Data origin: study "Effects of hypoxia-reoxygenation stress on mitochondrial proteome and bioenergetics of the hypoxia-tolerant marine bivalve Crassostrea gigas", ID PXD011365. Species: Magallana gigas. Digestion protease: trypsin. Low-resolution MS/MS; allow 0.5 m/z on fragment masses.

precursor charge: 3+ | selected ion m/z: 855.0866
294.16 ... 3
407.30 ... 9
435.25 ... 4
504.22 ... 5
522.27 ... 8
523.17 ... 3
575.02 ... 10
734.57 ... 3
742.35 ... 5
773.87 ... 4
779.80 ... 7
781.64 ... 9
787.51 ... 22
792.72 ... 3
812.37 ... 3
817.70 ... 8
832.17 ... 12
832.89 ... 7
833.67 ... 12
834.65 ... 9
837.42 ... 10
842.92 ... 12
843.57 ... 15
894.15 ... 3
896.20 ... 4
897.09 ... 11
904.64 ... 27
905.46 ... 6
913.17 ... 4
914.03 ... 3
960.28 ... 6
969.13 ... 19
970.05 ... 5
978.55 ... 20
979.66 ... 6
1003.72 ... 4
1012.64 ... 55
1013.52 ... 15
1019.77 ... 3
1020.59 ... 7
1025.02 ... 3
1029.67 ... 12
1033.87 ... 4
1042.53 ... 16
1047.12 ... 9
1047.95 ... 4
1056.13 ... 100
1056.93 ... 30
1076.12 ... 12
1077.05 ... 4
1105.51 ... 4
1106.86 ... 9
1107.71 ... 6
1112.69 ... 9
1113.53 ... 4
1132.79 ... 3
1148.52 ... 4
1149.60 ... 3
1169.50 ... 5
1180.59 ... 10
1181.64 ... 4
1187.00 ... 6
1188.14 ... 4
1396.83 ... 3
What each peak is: 504.22 y4; 1148.52 y10; 575.02 y10++; 817.70 y15++; 904.64 y17++; 969.13 y18++; 1012.64 y19++; 1056.13 y20++; 1112.69 y21++; 843.57 b8; 1047.12 y20-H2O++; 435.25 b4-H2O; 522.27 b5-H2O; 523.17 b5-H2O isotope; 1149.60 y10 isotope
Candidate peptides: {"EPLLSSESSAADDIPDYAVVNKDK": 0.99}
Elemental formula: C110H175N27O43
Monoisotopic mass: 2562.2337 Da
Share of listed intensity explained: 43%
Backbone bonds with an ion: 9 of 23
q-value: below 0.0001
Source protein: Integrin alpha-4 (CGI_10023513, K1QIL4)
Observed mass: 2562.238 Da